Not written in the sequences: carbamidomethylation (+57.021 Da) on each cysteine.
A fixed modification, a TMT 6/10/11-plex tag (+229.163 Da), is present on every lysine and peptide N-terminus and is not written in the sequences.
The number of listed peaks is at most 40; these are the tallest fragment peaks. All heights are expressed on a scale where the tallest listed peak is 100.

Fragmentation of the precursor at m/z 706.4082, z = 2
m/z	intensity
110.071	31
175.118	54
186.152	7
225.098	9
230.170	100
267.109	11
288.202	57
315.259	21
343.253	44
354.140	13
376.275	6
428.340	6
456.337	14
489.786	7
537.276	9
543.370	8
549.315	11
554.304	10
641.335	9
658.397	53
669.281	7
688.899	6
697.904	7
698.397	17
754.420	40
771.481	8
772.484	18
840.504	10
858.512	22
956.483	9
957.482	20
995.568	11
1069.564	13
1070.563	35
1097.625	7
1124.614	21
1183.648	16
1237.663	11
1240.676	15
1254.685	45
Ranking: {"LLSDISHELR": "confident"}
Modifications: only the fixed ones
Mass error: -1.1 ppm
Explained intensity: 71%
Neutral mass: 1410.802 Da
Peak labels: 110.071 = Imm-H; 175.118 = y1+; 225.098 = int. SH; 230.170 = intact tag; 267.109 = int. HE; 288.202 = y2+; 315.259 = a1+; 343.253 = b1+; 354.140 = int. SHE; 428.340 = a2+; 456.337 = b2+; 537.276 = y4-NH3+; 543.370 = b3+; 554.304 = y4+; 641.335 = y5+; 658.397 = b4+; 754.420 = y6+; 771.481 = b5+; 840.504 = b6-H2O+; 858.512 = b6+; 956.483 = y8+; 995.568 = b7+; 1069.564 = y9+; 1124.614 = b8+

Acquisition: The protein sample was treated with trypsin for digestion. Spectra were acquired on Orbitrap Fusion Lumos.